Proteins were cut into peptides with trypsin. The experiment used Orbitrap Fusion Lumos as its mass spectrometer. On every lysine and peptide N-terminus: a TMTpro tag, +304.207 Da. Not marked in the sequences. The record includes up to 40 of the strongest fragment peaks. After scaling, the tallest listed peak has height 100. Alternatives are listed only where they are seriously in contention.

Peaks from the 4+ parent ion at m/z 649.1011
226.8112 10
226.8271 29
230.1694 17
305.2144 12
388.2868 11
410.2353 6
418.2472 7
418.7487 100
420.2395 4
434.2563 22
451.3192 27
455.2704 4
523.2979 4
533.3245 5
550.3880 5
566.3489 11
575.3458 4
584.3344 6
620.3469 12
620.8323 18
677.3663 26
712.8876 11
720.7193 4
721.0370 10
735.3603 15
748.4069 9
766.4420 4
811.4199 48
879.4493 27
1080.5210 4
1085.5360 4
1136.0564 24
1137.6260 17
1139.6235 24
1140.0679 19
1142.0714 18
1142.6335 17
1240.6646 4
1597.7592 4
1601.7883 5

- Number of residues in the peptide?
  The peptide has 14 residues.

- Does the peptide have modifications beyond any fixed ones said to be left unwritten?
  No reportable modification.

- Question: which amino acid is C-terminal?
  K = lysine.

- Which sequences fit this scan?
  EWDKADAAFDNRDK (99%)

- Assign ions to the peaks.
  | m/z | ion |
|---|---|
| 451.3192 | y1 |
| 566.3489 | y2 |
| 418.7487 | y4++ |
| 1240.6646 | y8 |
| 620.8323 | y8++ |
| 720.7193 | y13+++ |
| 434.2563 | b1 |
| 735.3603 | b3 |
| 584.3344 | b4++ |
| 677.3663 | b6++ |
| 712.8876 | b7++ |
| 748.4069 | b8++ |
| 879.4493 | b10++ |
| 410.2353 | y4-NH3++ |
| 305.2144 | whole tag |

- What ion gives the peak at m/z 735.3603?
  m/z 735.3603 = b3; the first 3 residues (EWD), charge 1+.

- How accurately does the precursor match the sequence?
  A theoretical m/z of 649.1011 puts the error at 0.0 ppm.

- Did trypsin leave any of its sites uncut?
  2 missed: after K4 and R12.

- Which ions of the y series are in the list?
  y1, y2, y4, y8 and y13.